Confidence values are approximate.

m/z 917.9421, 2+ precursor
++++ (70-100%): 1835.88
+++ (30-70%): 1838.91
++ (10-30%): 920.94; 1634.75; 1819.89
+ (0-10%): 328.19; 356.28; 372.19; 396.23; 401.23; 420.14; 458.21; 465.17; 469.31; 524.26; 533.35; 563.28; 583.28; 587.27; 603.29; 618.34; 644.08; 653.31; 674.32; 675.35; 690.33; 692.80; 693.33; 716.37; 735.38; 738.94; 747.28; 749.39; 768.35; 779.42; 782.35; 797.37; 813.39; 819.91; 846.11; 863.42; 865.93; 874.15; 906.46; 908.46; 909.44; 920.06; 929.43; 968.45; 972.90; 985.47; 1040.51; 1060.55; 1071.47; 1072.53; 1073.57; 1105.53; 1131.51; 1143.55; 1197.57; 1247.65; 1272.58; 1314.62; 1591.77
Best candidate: TVAQYEK[hydroxyisobutyryl]FEEDYVK
Match confidence: strong, 90%
Modifications: hydroxyisobutyrylation on K7 | Calculated monoisotopic mass: 1833.8673 Da | Precursor mass error: +1.3 ppm | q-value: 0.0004 | Protein: Sulfotransferase 1 family member D1 (Sult1d1, Q3UZZ6) | Taxon: Mus musculus | Neutral mass: 1833.870 Da | Peptide ends: one end was not made by the enzyme
Annotation: 1634.75 -> y12, 909.44 -> parent-NH3^2+, 782.35 -> y6, 1143.55 -> y8, 906.46 -> b7, 524.26 -> y4, 653.31 -> y5, 563.28 -> b5, 1272.58 -> y9, 583.28 -> b9-NH3^2+, 929.43 -> y7, 674.32 -> b6-H2O

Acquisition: The sample analysed here came from Mus musculus. The sample: material: kidney. The sample was digested using trypsin. Instrument | timsTOF Pro. Processing: isotope clusters collapsed and converted to charge 1; other peaks left as measured.